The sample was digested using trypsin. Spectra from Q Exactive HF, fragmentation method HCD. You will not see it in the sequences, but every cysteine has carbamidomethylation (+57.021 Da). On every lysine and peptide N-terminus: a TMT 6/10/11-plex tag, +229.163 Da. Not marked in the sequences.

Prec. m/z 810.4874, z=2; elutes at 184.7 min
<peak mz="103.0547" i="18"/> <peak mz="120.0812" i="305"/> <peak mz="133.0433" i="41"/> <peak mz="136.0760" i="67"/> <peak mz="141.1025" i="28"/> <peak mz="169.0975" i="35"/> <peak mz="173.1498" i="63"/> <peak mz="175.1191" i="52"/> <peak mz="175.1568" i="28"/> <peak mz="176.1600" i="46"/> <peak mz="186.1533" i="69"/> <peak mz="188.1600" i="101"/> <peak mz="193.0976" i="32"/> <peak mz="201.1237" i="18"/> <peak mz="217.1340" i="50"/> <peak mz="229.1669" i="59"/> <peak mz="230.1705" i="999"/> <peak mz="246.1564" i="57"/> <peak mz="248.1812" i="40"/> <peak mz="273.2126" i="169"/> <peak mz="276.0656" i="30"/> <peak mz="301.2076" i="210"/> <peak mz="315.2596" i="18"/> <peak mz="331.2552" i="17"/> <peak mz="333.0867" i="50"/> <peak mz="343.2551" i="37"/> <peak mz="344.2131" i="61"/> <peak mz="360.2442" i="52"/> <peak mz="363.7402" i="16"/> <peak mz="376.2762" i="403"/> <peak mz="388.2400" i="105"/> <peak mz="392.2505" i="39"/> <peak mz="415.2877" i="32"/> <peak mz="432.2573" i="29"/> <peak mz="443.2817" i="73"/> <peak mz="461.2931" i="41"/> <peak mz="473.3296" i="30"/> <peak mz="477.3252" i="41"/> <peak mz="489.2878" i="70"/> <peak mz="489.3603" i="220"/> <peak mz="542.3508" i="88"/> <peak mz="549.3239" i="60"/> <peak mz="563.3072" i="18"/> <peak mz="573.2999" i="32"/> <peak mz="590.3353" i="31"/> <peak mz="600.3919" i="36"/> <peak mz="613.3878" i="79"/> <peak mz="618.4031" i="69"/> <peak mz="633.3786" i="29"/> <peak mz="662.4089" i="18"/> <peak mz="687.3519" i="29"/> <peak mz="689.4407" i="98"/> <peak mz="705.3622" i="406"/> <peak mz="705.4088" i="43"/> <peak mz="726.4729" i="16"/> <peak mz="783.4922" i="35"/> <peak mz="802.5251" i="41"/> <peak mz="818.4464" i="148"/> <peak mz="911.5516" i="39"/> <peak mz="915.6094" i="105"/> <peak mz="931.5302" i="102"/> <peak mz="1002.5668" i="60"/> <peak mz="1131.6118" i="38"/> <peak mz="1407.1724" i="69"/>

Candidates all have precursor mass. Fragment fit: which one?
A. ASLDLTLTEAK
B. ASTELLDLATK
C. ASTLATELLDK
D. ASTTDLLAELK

(D)
Matches among the b and y ions: 3 for A, 5 for B, 4 for C and 15 for D.

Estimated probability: 99%
Fragment matches:
whole tag 230.1705
b5 705.3622
y1 376.2762
y2 489.3603
b1 301.2076
a1 273.2126
b6 818.4464
b2 388.2400
y6 915.6094
b7 931.5302
y4 689.4407
b3 489.2878
y3 618.4031
b8 1002.5668
a2 360.2442
y5 802.5251
a3 461.2931
b9 1131.6118
y3-H2O 600.3919
b4 590.3353
b5-H2O 687.3519
Looks chimeric with: NVVALGAGFCDGLGYGGNTK (3+), giving b2 443.2817, y2 477.3252, b3 542.3508, b4 613.3878, y5 705.4088, b5 726.4729, b6 783.4922, b8 911.5516